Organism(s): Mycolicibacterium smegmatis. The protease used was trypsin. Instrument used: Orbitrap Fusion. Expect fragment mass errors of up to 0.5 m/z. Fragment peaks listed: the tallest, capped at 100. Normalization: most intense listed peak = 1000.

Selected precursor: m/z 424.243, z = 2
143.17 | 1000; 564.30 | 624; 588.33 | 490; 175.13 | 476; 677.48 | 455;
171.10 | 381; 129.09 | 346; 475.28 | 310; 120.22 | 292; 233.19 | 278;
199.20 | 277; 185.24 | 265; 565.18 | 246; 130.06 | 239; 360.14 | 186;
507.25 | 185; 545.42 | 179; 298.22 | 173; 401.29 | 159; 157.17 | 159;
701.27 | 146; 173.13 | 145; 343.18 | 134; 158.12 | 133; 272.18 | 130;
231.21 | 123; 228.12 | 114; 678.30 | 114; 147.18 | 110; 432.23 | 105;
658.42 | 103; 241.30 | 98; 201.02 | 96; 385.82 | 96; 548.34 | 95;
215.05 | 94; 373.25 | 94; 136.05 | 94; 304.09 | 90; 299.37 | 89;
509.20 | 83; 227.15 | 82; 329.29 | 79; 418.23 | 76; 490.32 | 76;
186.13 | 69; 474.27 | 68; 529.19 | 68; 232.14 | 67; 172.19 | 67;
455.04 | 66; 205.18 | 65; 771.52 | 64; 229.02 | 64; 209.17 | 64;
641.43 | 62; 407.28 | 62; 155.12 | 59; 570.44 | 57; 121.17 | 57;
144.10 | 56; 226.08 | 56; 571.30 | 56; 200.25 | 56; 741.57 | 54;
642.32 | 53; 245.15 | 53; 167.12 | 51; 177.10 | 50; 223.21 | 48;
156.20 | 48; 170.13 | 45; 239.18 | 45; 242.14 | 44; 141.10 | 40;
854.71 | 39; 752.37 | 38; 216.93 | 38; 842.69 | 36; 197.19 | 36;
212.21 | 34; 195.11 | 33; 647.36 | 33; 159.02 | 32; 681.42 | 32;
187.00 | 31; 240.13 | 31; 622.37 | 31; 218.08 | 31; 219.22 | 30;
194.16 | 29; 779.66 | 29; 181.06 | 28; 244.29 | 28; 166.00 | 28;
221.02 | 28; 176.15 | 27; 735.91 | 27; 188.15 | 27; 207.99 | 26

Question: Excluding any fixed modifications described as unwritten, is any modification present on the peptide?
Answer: Nope.

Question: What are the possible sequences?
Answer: AVIGFGAGR, almost certain, 99%

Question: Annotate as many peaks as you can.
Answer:
  120.22 immonium F
  143.17 a2
  157.17 y1-H2O
  171.10 b2
  175.13 y1
  232.14 y2
  343.18 y4-NH3
  360.14 y4
  507.25 y5
  545.42 b6
  564.30 y6
  565.18 y6 isotope
  677.48 y7
  678.30 y7 isotope

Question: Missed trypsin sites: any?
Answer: There are none.